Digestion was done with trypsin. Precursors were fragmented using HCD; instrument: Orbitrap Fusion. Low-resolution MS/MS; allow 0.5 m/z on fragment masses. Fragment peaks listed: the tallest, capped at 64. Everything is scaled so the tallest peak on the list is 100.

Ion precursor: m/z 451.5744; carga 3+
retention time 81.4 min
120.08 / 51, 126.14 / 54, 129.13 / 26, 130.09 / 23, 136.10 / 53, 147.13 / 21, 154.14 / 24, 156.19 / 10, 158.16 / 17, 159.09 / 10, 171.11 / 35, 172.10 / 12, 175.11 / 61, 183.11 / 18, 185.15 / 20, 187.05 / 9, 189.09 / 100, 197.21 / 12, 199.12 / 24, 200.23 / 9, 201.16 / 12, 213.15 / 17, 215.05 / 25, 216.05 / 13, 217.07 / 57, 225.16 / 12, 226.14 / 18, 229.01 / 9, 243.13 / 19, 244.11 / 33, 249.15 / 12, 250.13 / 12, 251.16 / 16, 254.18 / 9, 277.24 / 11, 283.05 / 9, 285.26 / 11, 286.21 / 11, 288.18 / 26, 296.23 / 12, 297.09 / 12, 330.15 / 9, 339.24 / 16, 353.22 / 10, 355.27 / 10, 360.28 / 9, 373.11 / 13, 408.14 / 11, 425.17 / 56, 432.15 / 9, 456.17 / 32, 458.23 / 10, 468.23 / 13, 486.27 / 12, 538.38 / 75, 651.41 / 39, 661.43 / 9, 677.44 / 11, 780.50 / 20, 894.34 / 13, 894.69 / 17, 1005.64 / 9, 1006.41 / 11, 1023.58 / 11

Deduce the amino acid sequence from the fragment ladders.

Converting the precursor at m/z 451.5744 (3+) to neutral mass gives 1351.701 Da.

y ladder as read from the C-terminus, with water plus a proton (19.018) as the base:
y1 175.11: +156.09 = R
y2 288.18: +113.07 = L/I
y3 425.17: +136.99 = H
y4 538.38: +113.21 = L/I
y5 651.41: +113.03 = L/I
y6 780.50: +129.09 = E
y8 1023.58: +243.08 = a gap, perhaps D + K/Q, or E + N, or G + W, or R + S
From the last y ion to the intact peptide (MH+): 329.13 = a gap (residues unknown)

b ladder (N-terminus first), start = proton (1.007):
b2 217.07: +216.06 = a gap, perhaps D + T, or E + S
b3 330.15: +113.08 = L/I

From these steps alone: [gap 216.06]L[gap 243.08]ELLHLR. Any L could be I.

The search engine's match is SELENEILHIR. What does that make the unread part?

Gap 216.06 -> SE (216.075)
Gap 243.08 -> EN (243.086)
Peptide mass: 1351.710 Da (calculated).

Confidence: 99%
Annotation: [(175.11, "y_1"), (189.09, "a_2"), (213.15, "y_3^2+"), (217.07, "b_2"), (288.18, "y_2"), (330.15, "b_3"), (408.14, "b_7^2+ or y_3-NH3"), (425.17, "y_3"), (538.38, "y_4"), (651.41, "y_5"), (780.50, "y_6"), (1023.58, "y_8")]